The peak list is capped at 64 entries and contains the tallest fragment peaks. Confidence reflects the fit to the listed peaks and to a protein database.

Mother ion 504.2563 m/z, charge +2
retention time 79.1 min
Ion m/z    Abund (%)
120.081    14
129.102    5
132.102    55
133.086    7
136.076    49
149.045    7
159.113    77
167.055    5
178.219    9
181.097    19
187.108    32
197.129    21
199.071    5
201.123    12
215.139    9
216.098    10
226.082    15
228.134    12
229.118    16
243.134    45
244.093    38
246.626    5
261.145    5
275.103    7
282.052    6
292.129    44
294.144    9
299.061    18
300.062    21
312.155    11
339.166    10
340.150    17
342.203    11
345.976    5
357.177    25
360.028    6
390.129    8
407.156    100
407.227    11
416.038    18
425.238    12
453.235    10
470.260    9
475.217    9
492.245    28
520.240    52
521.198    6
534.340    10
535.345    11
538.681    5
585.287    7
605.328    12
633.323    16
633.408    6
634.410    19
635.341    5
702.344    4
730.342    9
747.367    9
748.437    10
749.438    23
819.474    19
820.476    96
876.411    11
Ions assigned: 132.10 = y1 +I, 261.15 = y2 +E, 292.13 = b2 +YQ, 407.16 = b3 +D, 520.24 = b4 +I, 633.32 = b5 +L, 747.37 = b6 +N, 876.41 = b7 +E, 243.13 = y2-18, 357.18 = y3-18, 470.26 = y4-18, 275.10 = b2-17, 390.13 = b3-17, 730.34 = b6-17, 492.25 = a4, 605.33 = a5, 342.20 = int(DIL), 136.08 = imm. Y
Sequences that fit:
1. YQDILNEI (0.99)
Calculated mass: 1006.4971 Da
Backbone bonds with an ion: 6 of 7
Protein: Ras GTPase-activating-like protein IQGAP2 (IQGAP2, Q13576)
Position in protein: 1393-1400
Species: Homo sapiens

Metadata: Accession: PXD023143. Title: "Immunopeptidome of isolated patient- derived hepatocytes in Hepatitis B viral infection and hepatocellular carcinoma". The sample was sourced from Homo sapiens. The peptides were not produced by a protease digestion step. Acquisition details: instrument Orbitrap Fusion Lumos, fragmentation HCD.